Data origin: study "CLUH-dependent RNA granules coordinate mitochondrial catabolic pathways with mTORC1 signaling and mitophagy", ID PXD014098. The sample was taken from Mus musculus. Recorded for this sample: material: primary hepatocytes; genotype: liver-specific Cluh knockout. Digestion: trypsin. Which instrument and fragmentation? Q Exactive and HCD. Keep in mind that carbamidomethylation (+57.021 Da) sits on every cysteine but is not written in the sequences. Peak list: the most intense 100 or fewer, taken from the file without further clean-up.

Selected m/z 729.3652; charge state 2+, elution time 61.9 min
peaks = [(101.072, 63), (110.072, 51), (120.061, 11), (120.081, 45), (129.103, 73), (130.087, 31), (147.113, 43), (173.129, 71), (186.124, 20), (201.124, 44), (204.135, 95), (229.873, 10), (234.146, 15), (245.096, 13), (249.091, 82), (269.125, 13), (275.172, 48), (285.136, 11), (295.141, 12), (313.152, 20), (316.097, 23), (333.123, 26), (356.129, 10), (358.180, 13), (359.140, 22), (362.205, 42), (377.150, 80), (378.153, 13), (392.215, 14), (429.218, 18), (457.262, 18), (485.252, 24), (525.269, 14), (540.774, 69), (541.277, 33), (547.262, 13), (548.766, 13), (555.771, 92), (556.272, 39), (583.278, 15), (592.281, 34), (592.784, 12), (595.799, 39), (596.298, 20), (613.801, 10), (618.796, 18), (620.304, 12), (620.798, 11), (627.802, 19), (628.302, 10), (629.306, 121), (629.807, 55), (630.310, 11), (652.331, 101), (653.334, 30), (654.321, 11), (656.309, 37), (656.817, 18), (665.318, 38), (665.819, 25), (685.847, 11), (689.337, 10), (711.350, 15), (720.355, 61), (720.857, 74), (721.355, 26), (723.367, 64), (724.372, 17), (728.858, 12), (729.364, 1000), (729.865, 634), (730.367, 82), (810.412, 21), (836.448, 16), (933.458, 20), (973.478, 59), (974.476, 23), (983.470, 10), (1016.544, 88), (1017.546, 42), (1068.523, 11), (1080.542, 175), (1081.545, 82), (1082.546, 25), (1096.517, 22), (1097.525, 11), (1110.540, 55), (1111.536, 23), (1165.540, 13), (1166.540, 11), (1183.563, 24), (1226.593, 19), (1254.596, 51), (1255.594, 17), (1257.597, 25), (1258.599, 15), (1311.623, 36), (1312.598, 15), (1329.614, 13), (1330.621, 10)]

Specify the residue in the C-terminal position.
Lysine, written K.

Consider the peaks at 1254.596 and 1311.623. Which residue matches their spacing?
The distance between the peaks is 57.027, which fits the residue mass of glycine (G), 57.021.

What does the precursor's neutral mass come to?
A neutral mass of 1456.716 Da follows from (m/z − 1.00728) × 2.

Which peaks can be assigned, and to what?
147.11 y1 +K; 204.14 y2 +G; 275.17 y3 +A; 362.21 y4 +S; 525.27 y5 +Y; 810.41 y7 +RQ(deam); 973.48 y8 +Y; 1110.54 y9 +H; 555.77 y9++; 1257.60 y10 +F; 629.31 y10++; 685.85 y11++ +L; 201.12 b2 +SL; 485.25 b4 +FH; 933.46 b7 +YRQ(deam); 1096.52 b8 +Y; 548.77 b8++; 1183.56 b9 +S; 592.28 b9++; 1254.60 b10 +A; 627.80 b10++; 1311.62 b11 +G; 656.31 b11++; 129.10 y1-H2O; 130.09 y1-NH3; 186.12 y2-H2O; 547.26 y9-NH3++; 620.30 y10-H2O++; 1165.54 b9-H2O; 583.28 b9-H2O++; 618.80 b10-H2O++; 173.13 a2; 1068.52 a8; 1226.59 a10; 720.36 precursor-H2O++; 720.86 precursor-NH3++; 729.36 precursor++; 285.14 int(FH); 110.07 imm. H; 120.08 imm. F; 556.27 y9++ isotope; 592.78 b9++ isotope; 628.30 b10++ isotope; 629.81 y10++ isotope; 630.31 y10++ 2nd isotope; 721.36 precursor-NH3++ isotope; 729.87 precursor++ isotope; 730.37 precursor++ 2nd isotope; 974.48 y8 isotope; 1097.53 b8 isotope; 1111.54 y9 isotope; 1166.54 b9-H2O isotope; 1255.59 b10 isotope; 1258.60 y10 isotope

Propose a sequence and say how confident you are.
SLFHYRQ(deam)YSAGK
Estimated confidence: secure, 99%